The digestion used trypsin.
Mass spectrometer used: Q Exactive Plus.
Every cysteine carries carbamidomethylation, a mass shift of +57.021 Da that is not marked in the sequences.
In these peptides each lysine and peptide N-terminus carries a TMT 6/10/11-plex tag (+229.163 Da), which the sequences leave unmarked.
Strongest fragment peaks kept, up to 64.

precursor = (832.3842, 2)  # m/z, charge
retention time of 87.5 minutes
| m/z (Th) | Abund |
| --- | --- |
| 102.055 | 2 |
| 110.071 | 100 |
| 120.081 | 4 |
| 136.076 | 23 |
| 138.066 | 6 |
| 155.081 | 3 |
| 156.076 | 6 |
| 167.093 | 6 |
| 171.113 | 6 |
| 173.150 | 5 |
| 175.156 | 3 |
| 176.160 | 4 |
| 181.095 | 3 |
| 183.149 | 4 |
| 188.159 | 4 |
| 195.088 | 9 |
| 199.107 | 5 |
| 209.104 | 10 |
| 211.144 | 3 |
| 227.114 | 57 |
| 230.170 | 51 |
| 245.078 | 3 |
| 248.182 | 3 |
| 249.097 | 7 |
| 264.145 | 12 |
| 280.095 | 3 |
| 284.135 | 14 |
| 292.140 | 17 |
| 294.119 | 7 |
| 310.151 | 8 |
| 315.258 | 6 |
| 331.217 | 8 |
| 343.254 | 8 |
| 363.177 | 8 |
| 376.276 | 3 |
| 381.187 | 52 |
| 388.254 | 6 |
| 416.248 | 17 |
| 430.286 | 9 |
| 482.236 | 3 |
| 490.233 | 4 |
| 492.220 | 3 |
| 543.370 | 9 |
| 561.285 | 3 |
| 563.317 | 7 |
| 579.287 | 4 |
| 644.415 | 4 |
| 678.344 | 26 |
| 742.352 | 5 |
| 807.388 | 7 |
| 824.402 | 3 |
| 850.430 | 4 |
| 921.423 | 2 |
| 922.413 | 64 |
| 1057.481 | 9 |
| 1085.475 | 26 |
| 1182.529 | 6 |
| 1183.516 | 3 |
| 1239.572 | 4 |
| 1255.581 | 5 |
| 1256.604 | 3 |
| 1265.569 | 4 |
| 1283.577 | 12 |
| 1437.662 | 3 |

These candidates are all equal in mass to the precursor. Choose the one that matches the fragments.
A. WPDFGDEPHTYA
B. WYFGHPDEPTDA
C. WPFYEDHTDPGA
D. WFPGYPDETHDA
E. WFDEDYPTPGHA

E, which is WFDEDYPTPGHA.

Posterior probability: 0.99
Matched peaks:
m/z 102.055: immonium E
m/z 110.071: immonium H
m/z 120.081: immonium F
m/z 136.076: immonium Y
m/z 155.081: PG internal
m/z 167.093: GH-CO internal
m/z 171.113: PT-CO internal
m/z 181.095: PT-H2O internal
m/z 195.088: GH internal
m/z 199.107: PT internal
m/z 209.104: y2-H2O
m/z 227.114: y2
m/z 230.170: whole tag
m/z 245.078: DE internal
m/z 284.135: y3
m/z 292.140: PGH internal
m/z 363.177: y4-H2O
m/z 381.187: y4
m/z 388.254: a1
m/z 416.248: b1
m/z 482.236: y5
m/z 563.317: b2
m/z 579.287: y6
m/z 678.344: b3
m/z 742.352: y7
m/z 807.388: b4
m/z 922.413: b5
m/z 1057.481: a6
m/z 1085.475: b6
m/z 1182.529: b7
m/z 1255.581: a8
m/z 1265.569: b8-H2O
m/z 1283.577: b8
m/z 1437.662: b10